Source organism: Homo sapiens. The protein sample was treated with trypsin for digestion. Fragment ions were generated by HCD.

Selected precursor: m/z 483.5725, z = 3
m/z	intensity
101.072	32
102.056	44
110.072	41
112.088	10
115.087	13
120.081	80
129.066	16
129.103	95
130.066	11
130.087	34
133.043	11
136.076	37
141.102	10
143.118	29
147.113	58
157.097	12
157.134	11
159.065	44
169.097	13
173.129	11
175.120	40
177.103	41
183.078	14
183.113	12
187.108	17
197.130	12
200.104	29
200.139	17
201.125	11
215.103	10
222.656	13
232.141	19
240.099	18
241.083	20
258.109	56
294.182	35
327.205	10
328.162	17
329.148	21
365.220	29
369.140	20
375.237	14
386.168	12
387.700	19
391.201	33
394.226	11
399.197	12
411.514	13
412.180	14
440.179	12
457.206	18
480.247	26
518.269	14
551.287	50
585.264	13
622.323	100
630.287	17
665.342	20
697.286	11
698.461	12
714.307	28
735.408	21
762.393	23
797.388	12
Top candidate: AQQEQELAADAFK (prob. 99%)
Modified residues: none | Molecular formula: C62H97N17O23 | Error: +0.9 ppm | Explained intensity: 54% | Bond coverage: 11 of 12 | Source protein: Glucosidase 2 subunit beta (PRKCSH, P14314) | Taxon: Homo sapiens | Observed mass: 1447.696 Da | Residues whose order the peaks leave open: A1-Q2
Annotation:
| m/z | ion |
|---|---|
| 101.072 | immonium Q |
| 102.056 | immonium E |
| 120.081 | immonium F |
| 129.103 | y1-18 |
| 130.087 | y1-17 |
| 147.113 | y1 |
| 183.078 | b2-17 |
| 183.113 | y3^2 |
| 200.104 | b2 |
| 258.109 | internal AAD |
| 294.182 | y2 |
| 328.162 | b3 |
| 329.148 | internal AADA |
| 365.220 | y3 |
| 386.168 | internal QQE |
| 440.179 | b4-17 |
| 457.206 | b4 |
| 480.247 | y4 |
| 551.287 | y5 |
| 585.264 | b5 |
| 622.323 | y6 |
| 697.286 | b6-17 |
| 714.307 | b6 |
| 735.408 | y7 |